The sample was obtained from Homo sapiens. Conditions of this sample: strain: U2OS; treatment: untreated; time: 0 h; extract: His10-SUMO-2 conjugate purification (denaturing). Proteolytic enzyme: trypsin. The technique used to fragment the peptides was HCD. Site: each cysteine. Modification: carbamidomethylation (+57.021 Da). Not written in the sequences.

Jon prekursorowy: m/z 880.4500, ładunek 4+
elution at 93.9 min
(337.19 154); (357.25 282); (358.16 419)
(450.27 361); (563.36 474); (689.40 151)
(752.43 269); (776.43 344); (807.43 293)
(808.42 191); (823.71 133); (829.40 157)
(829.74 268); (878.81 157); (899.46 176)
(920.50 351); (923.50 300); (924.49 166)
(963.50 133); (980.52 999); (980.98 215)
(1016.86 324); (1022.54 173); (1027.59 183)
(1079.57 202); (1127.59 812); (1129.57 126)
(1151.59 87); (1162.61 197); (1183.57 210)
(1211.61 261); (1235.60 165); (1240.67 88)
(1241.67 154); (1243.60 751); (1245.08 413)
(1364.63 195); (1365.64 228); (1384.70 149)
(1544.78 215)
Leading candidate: DLELPPAALIPSENVYSQWLVGYAASRHFM[+15.9949]K
Estimated probability: 0.60
Close rivals: something unlisted (confidence 0.40)
Neutral mass: 3517.771 Da
Identified fragments:
(337.19 154) "internal PPAA"; (357.25 282) "?"; (358.16 419) "b3"
(450.27 361) "internal PPAAL"; (563.36 474) "internal PPAALI"; (689.40 151) "?"
(752.43 269) "?"; (776.43 344) "?"; (807.43 293) "b8"
(808.42 191) "?"; (823.71 133) "?"; (829.40 157) "y21^3"
(829.74 268) "y21^3+i"; (878.81 157) "?"; (899.46 176) "?"
(920.50 351) "b9"; (923.50 300) "?"; (924.49 166) "?"
(963.50 133) "y8"; (980.52 999) "?"; (980.98 215) "?"
(1016.86 324) "y27^3"; (1022.54 173) "?"; (1027.59 183) "?"
(1079.57 202) "?"; (1127.59 812) "?"; (1129.57 126) "?"
(1151.59 87) "?"; (1162.61 197) "?"; (1183.57 210) "y10"
(1211.61 261) "y21-CH4SO^2"; (1235.60 165) "?"; (1240.67 88) "?"
(1241.67 154) "?"; (1243.60 751) "y21^2"; (1245.08 413) "?"
(1364.63 195) "?"; (1365.64 228) "?"; (1384.70 149) "?"
(1544.78 215) "?"